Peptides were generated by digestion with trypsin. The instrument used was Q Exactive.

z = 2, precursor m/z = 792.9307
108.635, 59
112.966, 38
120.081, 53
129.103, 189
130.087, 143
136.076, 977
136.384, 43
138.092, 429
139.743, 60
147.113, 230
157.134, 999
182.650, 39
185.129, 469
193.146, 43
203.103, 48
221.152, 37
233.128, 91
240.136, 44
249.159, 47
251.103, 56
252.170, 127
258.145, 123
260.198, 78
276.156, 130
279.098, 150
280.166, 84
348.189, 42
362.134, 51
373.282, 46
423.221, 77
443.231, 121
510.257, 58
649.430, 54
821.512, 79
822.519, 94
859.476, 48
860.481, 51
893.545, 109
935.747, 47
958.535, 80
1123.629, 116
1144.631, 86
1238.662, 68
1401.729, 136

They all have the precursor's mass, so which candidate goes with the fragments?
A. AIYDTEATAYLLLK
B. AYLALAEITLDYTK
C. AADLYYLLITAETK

Best fit: A
b and y ions that find a matching peak: 7 for A, 2 for B and 1 for C.

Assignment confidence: confident, 99%
Fragment assignments:
ion	m/z
y1-18	129.10
y1-17	130.09
immonium Y	136.08
y1	147.11
a2	157.13
b2	185.13
int YD-28	251.10
y2	260.20
int YD	279.10
b3	348.19
y3	373.28
y5	649.43
y7	821.51